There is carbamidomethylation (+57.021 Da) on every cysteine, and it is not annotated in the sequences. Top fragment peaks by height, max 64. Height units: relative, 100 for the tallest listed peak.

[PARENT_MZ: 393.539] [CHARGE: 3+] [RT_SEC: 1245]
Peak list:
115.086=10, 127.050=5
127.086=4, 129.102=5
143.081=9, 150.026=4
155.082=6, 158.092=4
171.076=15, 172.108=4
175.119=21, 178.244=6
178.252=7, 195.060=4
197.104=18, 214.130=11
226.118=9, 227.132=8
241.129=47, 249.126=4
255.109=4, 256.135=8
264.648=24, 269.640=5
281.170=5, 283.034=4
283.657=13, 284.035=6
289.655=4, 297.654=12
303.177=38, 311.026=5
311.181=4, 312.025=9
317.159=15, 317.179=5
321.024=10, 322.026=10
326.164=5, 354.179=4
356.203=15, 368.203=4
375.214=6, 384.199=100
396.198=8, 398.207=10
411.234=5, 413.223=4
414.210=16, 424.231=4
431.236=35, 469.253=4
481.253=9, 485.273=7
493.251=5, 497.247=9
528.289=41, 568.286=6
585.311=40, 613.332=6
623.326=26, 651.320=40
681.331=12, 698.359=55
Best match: GERGPPGPQGAR (firm)
Formula: C48H79N19O16 | Intensity explained: 42% | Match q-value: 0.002 | Observed mass: 1177.595 Da | Specificity: one end was not made by the enzyme | Residues whose order the peaks leave open: G1-P5, G10-A11
Labelled peaks: 175.119 [y1], 303.177 [y3], 431.236 [y4], 528.289 [y5], 264.648 [y5(2+)], 585.311 [y6], 497.247 [b5], 249.126 [b5(2+)], 297.654 [b6(2+)], 651.320 [b7], 326.164 [b7(2+)], 158.092 [y1-NH3], 413.223 [y4-H2O], 414.210 [y4-NH3], 256.135 [y5-NH3(2+)], 568.286 [y6-NH3], 317.159 [b7-H2O(2+)], 469.253 [a5], 623.326 [a7], 311.181 [RGP internal], 354.179 [PQGA internal]

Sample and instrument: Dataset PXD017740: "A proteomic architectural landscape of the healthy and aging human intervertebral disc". Sample source (organism): Homo sapiens. Recorded for this sample: material: intervertebral disc; extract: 4M guanidine hydrochloride extract, tryptic peptides; fraction: high pH reversed-phase fraction 2. The proteins had been digested by trypsin. Spectra were recorded on Orbitrap Fusion Lumos using HCD fragmentation.